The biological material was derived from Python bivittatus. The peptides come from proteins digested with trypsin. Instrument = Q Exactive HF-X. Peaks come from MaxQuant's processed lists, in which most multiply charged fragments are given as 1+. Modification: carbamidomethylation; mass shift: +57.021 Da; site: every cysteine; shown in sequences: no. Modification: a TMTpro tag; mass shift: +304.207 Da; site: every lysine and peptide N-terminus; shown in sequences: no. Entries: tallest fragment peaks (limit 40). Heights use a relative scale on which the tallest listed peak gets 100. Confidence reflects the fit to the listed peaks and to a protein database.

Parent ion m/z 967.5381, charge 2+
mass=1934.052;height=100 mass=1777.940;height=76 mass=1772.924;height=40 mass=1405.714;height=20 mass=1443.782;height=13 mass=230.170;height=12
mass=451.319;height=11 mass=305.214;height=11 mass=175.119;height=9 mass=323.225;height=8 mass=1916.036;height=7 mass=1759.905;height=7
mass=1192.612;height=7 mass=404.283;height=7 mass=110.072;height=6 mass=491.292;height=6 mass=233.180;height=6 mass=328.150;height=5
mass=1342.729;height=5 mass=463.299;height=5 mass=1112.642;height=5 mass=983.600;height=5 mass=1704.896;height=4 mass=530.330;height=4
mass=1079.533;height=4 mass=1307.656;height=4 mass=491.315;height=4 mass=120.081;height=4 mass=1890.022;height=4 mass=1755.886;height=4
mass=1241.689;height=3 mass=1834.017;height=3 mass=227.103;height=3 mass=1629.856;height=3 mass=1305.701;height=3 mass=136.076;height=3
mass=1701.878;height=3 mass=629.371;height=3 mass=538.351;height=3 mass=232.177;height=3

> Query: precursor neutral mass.
1933.062 Da, which is the difference m/z − 1.00728 multiplied by 2.

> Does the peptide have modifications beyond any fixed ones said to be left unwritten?
No.

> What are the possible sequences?
WTTEEQLLAVQGVR
Probability: 0.99
Other candidates: none found

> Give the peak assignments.
y1 (175.119); cleaved tag (305.214); a1 (463.299); b1 (491.292); y6 (629.371); y9 (983.600); b6 (1079.533); y10 (1112.642); b7 (1192.612); y11 (1241.689); b8 (1305.701); y12 (1342.729); y13 (1443.782)

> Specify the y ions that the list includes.
y1, y6, y9, y10, y11, y12 and y13.

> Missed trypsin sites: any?
It has none.